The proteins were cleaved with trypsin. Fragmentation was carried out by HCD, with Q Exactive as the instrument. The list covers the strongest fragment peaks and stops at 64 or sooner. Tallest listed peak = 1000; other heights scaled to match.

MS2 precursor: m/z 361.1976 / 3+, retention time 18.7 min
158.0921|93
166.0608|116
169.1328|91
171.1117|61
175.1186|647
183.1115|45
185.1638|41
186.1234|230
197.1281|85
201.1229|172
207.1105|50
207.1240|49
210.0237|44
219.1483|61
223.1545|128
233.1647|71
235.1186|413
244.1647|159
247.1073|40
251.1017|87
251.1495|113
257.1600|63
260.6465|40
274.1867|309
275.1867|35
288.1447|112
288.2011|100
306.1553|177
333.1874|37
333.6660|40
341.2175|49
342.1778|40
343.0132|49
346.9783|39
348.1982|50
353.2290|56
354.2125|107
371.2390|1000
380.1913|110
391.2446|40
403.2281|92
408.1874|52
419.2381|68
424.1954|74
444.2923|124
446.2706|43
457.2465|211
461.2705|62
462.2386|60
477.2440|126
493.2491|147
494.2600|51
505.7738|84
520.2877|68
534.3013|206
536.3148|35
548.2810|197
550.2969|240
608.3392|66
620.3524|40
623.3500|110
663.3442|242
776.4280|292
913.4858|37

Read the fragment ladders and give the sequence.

Charge 3+ and m/z 361.1976 put the neutral mass of the precursor at 1080.571 Da.

With water plus a proton (19.018) as the starting point, the y ladder from the C-terminus reads:
y1 175.1186: +156.1008 = R
y2 274.1867: +99.0681 = V
y3 371.2390: +97.0523 = P
y4 534.3013: +163.0623 = Y
y5 663.3442: +129.0429 = E
y6 776.4280: +113.0838 = L/I
y7 913.4858: +137.0578 = H
Delta mass, final y ion to intact peptide (MH+): 168.09 = a gap that fits A + P (order open)

b ladder, starting at 1.007 for a proton, read from the N-terminus:
b(n) 306.1553: +305.1480 = a gap, not read here
b(n) 419.2381: +113.0828 = L/I
b(n) 548.2810: +129.0429 = E

Combined: {168.09}HLEYPVR. These steps give only the mass of each gap. Any L could be I.

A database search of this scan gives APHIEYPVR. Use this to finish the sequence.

AP accounts for the 168.09 gap (calc. 168.090).
The whole peptide comes to 1080.572 Da, against 1080.571 measured.

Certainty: almost certain
Fragment assignments:
| m/z | ion |
|---|---|
| 158.0921 | y1-NH3 |
| 169.1328 | internal-PV-CO |
| 175.1186 | y1 |
| 186.1234 | y3(2+) |
| 197.1281 | internal-PV |
| 207.1240 | internal-PH-CO |
| 223.1545 | internal-HI-CO |
| 235.1186 | internal-PH |
| 251.1495 | internal-HI |
| 257.1600 | y2-NH3 |
| 274.1867 | y2 |
| 288.1447 | b3-H2O |
| 306.1553 | b3 |
| 353.2290 | y3-H2O |
| 354.2125 | y3-NH3 |
| 371.2390 | y3 |
| 380.1913 | internal-HIE |
| 391.2446 | a4 |
| 419.2381 | b4 |
| 457.2465 | y7(2+) |
| 477.2440 | internal-PHIE |
| 505.7738 | y8(2+) |
| 520.2877 | a5 |
| 534.3013 | y4 |
| 548.2810 | b5 |
| 663.3442 | y5 |
| 776.4280 | y6 |
| 913.4858 | y7 |